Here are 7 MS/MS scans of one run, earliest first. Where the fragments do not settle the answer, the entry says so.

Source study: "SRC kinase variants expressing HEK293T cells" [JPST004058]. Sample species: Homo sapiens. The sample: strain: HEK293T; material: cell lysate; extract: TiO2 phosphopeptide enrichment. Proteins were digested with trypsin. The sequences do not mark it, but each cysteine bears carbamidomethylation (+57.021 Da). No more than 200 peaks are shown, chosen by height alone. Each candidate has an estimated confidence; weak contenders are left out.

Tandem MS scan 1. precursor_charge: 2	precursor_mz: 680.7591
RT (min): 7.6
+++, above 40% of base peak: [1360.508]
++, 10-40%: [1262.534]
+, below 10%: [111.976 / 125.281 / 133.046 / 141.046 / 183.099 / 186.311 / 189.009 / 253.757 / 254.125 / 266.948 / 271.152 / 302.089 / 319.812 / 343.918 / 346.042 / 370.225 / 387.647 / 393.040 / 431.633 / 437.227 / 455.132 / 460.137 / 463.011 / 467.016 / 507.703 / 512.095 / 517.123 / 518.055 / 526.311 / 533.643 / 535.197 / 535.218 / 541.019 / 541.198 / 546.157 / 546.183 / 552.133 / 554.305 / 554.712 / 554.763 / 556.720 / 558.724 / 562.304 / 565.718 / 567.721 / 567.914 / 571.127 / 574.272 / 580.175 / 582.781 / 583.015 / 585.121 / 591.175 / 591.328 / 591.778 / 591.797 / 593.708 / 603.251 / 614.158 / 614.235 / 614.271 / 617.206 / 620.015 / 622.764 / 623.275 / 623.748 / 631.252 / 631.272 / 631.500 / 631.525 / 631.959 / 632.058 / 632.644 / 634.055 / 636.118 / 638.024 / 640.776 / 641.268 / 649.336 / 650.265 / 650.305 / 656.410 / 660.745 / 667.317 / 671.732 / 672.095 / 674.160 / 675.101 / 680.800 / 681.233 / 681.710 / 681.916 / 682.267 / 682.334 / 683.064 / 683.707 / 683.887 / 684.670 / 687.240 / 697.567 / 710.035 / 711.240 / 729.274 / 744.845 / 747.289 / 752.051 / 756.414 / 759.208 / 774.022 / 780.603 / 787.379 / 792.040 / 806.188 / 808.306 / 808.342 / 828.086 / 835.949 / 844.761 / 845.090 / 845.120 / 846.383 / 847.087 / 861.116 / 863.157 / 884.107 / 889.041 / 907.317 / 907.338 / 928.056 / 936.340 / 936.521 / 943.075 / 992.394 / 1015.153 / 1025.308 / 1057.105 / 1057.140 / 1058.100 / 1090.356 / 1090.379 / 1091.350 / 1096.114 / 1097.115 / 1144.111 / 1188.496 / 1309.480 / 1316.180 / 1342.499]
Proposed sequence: RNPS(ph)PDHSY(ph)K, probability 55%; else RNPS(ph)PDHS(ph)YK, probability 35%
Explained peaks, assuming the first:
mz,ion
1360.508,precursor
437.227,b4-H3PO4
271.152,b2
747.289,b6
614.235,y4
593.708,y9-H2O²⁺
558.724,b9-H3PO4²⁺
729.274,y5
808.306,y6-H2O
535.197,b4
1091.350,y8 isotope
254.125,b2-NH3
711.240,y5-H2O
992.394,y8-H3PO4
1090.356,y8

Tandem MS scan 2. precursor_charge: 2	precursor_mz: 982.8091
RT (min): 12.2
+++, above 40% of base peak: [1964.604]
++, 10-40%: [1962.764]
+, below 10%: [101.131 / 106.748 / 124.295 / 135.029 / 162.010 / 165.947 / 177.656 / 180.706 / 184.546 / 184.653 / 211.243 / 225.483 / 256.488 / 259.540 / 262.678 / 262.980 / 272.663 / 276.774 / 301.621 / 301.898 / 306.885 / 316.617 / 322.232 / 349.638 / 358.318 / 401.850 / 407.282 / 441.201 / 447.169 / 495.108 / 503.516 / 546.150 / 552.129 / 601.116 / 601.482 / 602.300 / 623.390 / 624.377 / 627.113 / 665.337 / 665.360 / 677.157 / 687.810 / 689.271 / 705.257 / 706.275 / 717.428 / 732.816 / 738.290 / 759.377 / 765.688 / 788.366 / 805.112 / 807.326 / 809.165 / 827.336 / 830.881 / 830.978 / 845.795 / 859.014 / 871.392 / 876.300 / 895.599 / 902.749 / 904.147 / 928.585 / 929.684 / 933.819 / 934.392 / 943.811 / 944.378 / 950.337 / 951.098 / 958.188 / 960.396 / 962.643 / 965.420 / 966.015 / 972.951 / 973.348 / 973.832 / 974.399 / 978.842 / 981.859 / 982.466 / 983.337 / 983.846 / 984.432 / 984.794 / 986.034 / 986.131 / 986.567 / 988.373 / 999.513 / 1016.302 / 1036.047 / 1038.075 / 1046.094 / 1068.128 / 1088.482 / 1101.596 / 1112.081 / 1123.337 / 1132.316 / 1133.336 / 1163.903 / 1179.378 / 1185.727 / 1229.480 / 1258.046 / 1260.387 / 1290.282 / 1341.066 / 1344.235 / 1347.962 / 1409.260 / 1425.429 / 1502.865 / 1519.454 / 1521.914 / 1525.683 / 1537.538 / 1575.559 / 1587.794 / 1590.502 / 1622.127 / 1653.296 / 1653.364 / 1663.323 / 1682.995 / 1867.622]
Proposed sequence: KMS(ph)DDEDDDEEEY(ph)GK, probability 90%
Explained peaks:
mz,ion
1964.604,precursor
933.819,precursor-H3PO4²⁺
447.169,y3
1179.378,y9
705.257,y5
1016.302,b8

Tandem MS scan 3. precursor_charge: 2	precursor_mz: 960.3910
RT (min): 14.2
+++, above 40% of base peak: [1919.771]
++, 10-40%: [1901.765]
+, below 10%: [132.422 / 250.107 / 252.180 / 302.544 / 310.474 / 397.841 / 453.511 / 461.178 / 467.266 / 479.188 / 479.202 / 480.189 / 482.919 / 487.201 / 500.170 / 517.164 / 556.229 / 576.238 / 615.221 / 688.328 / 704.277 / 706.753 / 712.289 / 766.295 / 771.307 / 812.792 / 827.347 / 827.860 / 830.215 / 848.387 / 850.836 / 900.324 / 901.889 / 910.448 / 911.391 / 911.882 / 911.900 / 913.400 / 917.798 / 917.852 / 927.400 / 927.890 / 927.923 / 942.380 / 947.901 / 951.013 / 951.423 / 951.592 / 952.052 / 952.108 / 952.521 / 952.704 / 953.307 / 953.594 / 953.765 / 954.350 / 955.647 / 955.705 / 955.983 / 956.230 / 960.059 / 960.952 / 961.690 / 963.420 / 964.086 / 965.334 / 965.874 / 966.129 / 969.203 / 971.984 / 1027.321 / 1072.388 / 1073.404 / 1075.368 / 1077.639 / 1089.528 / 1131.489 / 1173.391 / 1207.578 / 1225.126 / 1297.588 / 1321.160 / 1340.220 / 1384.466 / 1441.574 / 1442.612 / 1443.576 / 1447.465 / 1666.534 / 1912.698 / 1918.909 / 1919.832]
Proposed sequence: EHPDPGSKDPEEDY(ph)PK, probability 55%
Explained peaks:
mz,ion
1919.771,precursor
911.391,precursor-H3PO4²⁺
1441.574,y12
963.420,b9
712.289,y12-H2O²⁺
911.900,precursor-H3PO4²⁺ isotope
461.178,b4-H2O
848.387,b8
487.201,y3
576.238,b5
1072.388,y8
827.347,y14²⁺
479.188,b4
480.189,b4 isotope

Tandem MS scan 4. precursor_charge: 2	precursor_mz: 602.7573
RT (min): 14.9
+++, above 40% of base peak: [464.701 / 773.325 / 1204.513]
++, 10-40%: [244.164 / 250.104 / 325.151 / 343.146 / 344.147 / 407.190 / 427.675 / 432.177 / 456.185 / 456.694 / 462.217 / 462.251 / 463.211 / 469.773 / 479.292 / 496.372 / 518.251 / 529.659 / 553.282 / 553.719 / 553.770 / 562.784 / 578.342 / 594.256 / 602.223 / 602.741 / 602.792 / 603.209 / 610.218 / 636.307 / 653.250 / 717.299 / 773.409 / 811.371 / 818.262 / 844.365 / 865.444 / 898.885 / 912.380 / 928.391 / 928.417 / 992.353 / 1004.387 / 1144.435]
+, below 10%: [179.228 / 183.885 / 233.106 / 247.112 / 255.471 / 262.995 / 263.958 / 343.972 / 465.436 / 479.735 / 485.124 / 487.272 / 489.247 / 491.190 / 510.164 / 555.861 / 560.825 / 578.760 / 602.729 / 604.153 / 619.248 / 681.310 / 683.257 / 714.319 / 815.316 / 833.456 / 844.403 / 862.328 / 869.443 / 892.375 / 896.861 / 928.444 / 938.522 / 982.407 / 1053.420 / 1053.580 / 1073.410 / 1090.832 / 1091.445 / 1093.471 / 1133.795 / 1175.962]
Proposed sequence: ISCAGPQTY(ph)K, probability 99%
Explained peaks:
mz,ion
773.325,y6
1204.513,precursor
1004.387,y8
553.770,precursor-H3PO4²⁺
343.146,b3-H2O
844.365,y7
714.319,b7
491.190,y3
619.248,y4
1073.410,y9-H2O

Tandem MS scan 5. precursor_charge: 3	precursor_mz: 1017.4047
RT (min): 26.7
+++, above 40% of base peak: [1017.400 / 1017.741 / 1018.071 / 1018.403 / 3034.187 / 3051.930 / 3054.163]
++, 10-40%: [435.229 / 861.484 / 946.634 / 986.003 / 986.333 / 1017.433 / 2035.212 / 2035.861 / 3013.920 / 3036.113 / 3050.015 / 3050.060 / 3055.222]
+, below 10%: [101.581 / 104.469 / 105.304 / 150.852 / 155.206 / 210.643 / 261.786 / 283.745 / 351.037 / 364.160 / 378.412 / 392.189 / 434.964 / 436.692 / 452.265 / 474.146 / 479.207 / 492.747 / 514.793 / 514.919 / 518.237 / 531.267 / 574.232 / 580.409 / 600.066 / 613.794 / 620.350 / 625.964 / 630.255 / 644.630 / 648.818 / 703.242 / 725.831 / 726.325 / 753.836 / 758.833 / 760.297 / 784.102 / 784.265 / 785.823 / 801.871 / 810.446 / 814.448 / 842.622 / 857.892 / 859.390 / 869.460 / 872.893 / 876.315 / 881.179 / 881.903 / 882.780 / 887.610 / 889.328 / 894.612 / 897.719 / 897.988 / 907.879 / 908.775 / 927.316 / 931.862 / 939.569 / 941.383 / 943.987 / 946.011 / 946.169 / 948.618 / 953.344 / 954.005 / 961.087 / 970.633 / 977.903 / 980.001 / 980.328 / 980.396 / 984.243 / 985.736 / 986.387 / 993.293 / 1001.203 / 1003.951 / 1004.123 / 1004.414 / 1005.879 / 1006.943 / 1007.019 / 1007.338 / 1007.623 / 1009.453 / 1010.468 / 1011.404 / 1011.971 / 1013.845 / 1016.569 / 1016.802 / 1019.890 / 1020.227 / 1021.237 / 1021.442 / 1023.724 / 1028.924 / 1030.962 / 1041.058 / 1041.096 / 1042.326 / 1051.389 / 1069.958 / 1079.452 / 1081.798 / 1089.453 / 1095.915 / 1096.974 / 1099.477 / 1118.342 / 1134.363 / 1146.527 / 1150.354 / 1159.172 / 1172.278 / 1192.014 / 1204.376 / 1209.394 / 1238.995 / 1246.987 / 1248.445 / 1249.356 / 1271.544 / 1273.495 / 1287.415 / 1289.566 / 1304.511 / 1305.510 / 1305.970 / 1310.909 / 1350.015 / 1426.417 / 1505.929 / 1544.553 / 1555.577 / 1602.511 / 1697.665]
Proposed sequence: NDQDTWDY(ph)TNPNLS(ph)GQGDPGSNPNKR, probability 85%
Explained peaks:
mz,ion
1017.741,precursor³⁺ isotope
1018.071,precursor³⁺ 2nd isotope
1017.400,precursor³⁺
1018.403,precursor³⁺ 3rd isotope
435.229,y8²⁺
1011.404,precursor-H2O³⁺
492.747,y9²⁺
613.794,y12²⁺
907.879,y17-NH3²⁺
1079.452,y19-H2O²⁺
753.836,y14²⁺
1238.995,y21²⁺
1096.974,y20-H3PO4²⁺
1118.342,b8
859.390,y16²⁺
760.297,b6
869.460,y8
1544.553,b12

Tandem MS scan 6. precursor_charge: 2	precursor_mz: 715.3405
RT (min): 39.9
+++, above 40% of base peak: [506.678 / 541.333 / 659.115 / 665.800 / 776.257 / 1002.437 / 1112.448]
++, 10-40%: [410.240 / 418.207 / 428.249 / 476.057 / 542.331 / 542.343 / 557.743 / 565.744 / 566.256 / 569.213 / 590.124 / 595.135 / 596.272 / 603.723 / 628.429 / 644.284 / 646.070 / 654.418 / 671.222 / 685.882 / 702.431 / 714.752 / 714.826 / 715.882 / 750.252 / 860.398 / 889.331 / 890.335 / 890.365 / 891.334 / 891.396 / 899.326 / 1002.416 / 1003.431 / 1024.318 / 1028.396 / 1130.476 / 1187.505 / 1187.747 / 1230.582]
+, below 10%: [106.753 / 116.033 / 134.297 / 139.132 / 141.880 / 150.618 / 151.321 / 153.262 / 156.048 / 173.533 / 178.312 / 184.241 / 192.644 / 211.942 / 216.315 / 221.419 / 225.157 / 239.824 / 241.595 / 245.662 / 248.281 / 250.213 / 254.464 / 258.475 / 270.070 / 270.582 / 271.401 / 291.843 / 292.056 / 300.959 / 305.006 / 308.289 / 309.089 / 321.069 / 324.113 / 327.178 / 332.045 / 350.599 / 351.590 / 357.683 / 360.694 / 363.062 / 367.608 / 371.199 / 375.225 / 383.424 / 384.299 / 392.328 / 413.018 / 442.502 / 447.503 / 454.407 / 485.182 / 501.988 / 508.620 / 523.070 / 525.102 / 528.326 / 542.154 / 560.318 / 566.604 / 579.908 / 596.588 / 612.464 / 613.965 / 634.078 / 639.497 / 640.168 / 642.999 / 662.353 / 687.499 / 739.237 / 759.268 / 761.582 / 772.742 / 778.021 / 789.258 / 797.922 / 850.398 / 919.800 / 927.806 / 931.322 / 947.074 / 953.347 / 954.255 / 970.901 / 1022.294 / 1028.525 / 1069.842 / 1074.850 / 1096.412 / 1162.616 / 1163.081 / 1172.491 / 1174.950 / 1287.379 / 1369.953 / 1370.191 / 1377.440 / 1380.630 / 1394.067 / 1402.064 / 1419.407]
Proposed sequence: SIVQIIY(ph)DENR, probability 70%; else SLVQIIY(ph)DENR, probability 30%
Explained peaks, assuming the first:
mz,ion
1002.437,y7
541.333,b5
776.257,y5
1130.476,y8
565.744,y8²⁺
418.207,y3
654.418,b6
410.240,b4-H2O
889.331,y6
428.249,b4

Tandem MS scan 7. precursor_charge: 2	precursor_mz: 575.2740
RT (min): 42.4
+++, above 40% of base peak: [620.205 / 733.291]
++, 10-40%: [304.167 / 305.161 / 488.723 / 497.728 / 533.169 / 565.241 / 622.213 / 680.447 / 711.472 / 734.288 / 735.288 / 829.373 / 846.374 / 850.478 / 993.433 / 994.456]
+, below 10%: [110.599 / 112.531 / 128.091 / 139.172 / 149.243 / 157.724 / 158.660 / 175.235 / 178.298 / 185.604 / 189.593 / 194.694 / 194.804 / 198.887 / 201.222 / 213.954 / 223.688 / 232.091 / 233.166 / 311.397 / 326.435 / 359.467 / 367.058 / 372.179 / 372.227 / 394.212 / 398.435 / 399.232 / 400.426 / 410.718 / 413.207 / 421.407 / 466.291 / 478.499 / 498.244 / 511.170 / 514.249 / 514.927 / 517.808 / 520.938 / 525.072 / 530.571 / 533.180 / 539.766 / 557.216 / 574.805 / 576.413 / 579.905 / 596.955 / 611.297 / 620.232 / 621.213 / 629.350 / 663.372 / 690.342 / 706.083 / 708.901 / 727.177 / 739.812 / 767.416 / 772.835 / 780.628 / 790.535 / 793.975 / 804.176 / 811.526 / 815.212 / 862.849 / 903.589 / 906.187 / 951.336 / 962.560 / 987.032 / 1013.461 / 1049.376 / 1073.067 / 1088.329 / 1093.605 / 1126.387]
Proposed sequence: GVFLLSDY(ph)R, probability 99%
Explained peaks:
mz,ion
733.291,y5
620.205,y4
846.374,y6
304.167,b3
993.433,y7
734.288,y5 isotope
399.232,b4-H2O
621.213,y4 isotope
533.180,y3